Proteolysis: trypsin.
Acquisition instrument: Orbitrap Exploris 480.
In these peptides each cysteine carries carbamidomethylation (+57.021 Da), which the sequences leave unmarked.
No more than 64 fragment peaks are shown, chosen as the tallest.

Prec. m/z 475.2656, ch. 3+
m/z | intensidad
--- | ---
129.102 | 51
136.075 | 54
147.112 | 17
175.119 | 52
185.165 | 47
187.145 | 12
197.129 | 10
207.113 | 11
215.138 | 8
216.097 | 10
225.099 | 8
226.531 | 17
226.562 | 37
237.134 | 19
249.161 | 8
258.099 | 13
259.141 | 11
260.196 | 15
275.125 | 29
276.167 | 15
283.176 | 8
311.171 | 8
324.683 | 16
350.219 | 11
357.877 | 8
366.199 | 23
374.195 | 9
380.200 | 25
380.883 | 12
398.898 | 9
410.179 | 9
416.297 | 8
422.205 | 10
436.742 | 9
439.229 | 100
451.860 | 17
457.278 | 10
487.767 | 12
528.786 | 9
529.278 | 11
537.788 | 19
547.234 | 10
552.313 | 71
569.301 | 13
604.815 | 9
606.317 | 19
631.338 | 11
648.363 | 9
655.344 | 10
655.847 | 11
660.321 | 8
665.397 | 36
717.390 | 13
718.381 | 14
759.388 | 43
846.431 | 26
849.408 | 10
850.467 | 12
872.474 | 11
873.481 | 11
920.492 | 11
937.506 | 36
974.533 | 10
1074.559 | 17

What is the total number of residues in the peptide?
It contains 12 residues.

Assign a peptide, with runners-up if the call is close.
IVHHSGQLIYTR (confidence 0.99)

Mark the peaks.
immonium Y = 136.075, y(1) = 175.119, a(2) = 185.165, int(HS) = 225.099, int(VH) = 237.134, y(2)-NH3 = 259.141, int(HH) = 275.125, y(2) = 276.167, b(3) = 350.219, int(VHH) = 374.195, b(7)(2+) = 380.200, int(HSGQ) = 410.179, y(3)-NH3 = 422.205, b(8)(2+) = 436.742, y(3) = 439.229, y(9)-H2O(2+) = 528.786, y(9)-NH3(2+) = 529.278, y(9)(2+) = 537.788, y(4) = 552.313, y(10)(2+) = 606.317, b(6) = 631.338, y(5)-NH3 = 648.363, y(11)(2+) = 655.847, y(5) = 665.397, b(7) = 759.388, y(7) = 850.467, b(8) = 872.474, b(8) isotope = 873.481, y(8)-NH3 = 920.492, y(8) = 937.506, y(9) = 1074.559